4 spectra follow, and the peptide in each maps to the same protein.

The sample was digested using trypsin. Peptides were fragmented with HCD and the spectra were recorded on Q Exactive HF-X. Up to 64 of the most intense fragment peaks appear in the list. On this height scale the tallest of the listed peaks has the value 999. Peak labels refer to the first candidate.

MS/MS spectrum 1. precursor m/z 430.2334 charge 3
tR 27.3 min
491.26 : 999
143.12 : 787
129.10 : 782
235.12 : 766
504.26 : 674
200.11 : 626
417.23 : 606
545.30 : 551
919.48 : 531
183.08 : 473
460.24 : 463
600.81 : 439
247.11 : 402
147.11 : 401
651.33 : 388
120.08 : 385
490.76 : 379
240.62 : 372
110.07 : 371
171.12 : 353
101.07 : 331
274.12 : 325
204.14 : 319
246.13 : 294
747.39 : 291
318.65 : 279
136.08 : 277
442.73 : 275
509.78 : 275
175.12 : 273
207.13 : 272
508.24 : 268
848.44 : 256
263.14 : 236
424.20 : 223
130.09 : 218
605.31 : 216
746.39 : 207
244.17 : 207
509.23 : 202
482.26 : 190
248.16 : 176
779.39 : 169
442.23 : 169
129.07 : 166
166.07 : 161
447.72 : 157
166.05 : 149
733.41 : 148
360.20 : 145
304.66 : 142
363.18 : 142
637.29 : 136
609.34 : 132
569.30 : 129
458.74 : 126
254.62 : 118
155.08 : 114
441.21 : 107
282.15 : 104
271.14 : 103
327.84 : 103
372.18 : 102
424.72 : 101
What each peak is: 129.10 = y1-H2O; 200.11 = b2; 545.30 = y10++; 919.48 = y8; 183.08 = b2-NH3; 460.24 = y8++; 600.81 = y11-NH3++; 147.11 = y1; 101.07 = imm(Q); 509.78 = y9++; 848.44 = y7; 130.09 = y1-NH3; 605.31 = y5; 248.16 = y2; 733.41 = y6; 271.14 = b3; 424.72 = y7++
Peptide: AQAVADKNGWTK
Reliability: firm

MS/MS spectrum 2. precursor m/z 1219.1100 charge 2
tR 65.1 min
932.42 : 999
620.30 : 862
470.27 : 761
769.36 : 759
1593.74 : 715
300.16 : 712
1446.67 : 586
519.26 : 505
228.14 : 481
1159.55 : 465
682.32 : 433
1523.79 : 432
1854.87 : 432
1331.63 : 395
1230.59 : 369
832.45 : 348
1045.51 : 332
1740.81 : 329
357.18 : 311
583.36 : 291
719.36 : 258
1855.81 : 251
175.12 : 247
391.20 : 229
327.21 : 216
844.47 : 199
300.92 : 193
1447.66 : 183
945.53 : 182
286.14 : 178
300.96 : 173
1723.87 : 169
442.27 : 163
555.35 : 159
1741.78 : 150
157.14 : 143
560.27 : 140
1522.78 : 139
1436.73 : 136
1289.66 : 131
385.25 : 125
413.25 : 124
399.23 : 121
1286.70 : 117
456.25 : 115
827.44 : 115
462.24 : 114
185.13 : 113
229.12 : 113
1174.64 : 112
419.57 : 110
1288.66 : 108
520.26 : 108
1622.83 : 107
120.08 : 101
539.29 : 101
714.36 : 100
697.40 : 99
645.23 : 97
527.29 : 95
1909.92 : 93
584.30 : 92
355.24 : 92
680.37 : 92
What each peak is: 932.42 = y8; 470.27 = b5; 769.36 = y7; 1593.74 = y14; 300.16 = b3; 1446.67 = y13; 519.26 = y5; 1159.55 = y10; 682.32 = y6; 1331.63 = y12; 1230.59 = y11; 1045.51 = y9; 1740.81 = y15; 583.36 = b6; 175.12 = y1; 391.20 = y3; 844.47 = b8; 286.14 = internal DLG; 442.27 = a5; 157.14 = a2; 385.25 = a4; 413.25 = b4; 399.23 = internal LDLG; 827.44 = b8-NH3; 462.24 = y4; 185.13 = b2; 229.12 = internal LD; 120.08 = imm(F); 697.40 = b7; 680.37 = b7-NH3
Peptide: ALDLGINFFDTANIYSYGASER
Reliability: firm
Likely co-fragmented peptide: LNVEAGETVSFDEVILVGGEETK (2+, m/z 1218.13): 228.14 = b2; 327.21 = b3; 456.25 = b4; 527.29 = b5; 620.30 = y6; 719.36 = y7; 832.45 = y8; 1522.78 = y14

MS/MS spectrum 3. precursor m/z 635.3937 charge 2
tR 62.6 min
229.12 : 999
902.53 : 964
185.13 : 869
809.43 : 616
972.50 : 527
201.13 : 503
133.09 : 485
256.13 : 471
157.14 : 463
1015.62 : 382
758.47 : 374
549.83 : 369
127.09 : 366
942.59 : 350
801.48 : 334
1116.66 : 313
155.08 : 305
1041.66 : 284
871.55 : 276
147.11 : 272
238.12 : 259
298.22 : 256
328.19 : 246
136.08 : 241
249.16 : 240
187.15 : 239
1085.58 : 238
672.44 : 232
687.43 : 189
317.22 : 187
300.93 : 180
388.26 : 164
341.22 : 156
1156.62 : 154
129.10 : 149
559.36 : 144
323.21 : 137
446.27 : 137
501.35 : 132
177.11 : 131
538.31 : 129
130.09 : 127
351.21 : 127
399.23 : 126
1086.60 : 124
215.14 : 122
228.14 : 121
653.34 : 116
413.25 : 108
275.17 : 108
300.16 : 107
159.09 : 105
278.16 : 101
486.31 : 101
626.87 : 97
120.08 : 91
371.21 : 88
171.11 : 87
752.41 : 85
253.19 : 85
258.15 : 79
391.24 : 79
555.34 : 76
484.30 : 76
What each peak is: 229.12 = b2; 201.13 = a2; 758.47 = y6; 942.59 = y8; 1041.66 = y9; 871.55 = y7; 147.11 = y1; 328.19 = b3; 687.43 = y5; 388.26 = y3; 129.10 = y1-H2O; 501.35 = y4; 130.09 = y1-NH3; 399.23 = b4; 413.25 = internal EVAL; 275.17 = y2; 300.16 = internal EVA; 159.09 = imm(W); 626.87 = precursor-NH3++; 371.21 = internal LAW; 258.15 = y2-NH3; 484.30 = internal LAWL
Peptide: VEVALAWLLQK
Reliability: firm
Likely co-fragmented peptide: IALYGVDFLMK (2+, m/z 635.36): 185.13 = b2; 278.16 = y2; 298.22 = b3; 391.24 = y3; 538.31 = y4; 653.34 = y5; 752.41 = y6; 809.43 = y7; 972.50 = y8; 1085.58 = y9; 1156.62 = y10

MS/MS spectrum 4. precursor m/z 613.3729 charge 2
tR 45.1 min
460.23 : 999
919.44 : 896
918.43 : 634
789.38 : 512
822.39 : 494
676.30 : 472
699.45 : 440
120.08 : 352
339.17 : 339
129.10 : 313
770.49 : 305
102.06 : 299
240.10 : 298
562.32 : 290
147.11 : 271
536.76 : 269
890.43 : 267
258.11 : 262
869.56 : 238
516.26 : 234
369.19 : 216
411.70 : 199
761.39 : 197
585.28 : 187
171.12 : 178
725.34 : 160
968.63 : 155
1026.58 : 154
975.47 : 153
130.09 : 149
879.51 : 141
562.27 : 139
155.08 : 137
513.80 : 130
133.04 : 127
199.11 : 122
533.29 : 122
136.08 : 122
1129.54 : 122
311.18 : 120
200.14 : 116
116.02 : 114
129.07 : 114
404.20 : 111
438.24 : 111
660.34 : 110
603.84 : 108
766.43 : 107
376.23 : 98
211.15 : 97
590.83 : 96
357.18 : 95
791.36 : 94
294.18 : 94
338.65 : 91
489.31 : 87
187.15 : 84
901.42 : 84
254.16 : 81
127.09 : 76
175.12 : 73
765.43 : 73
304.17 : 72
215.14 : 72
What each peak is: 699.45 = y7; 339.17 = b3-H2O; 129.10 = y1-H2O; 770.49 = y8; 102.06 = a1; 240.10 = b2-H2O; 147.11 = y1; 258.11 = b2; 869.56 = y9; 968.63 = y10; 130.09 = y1-NH3; 438.24 = b4-H2O; 376.23 = y4; 357.18 = b3; 489.31 = y5
Peptide: EQVVAPIIGATK
Reliability: firm

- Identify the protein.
  Aldo/keto reductase (RAK27_17300, A0AAW9K0N8, Carnobacterium maltaromaticum).

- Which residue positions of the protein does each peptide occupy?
  ALDLGINFFDTANIYSYGASER (47-68), AQAVADKNGWTK (169-180), VEVALAWLLQK (268-278), EQVVAPIIGATK (279-290).

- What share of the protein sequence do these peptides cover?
  57 of its 326 residues (17%).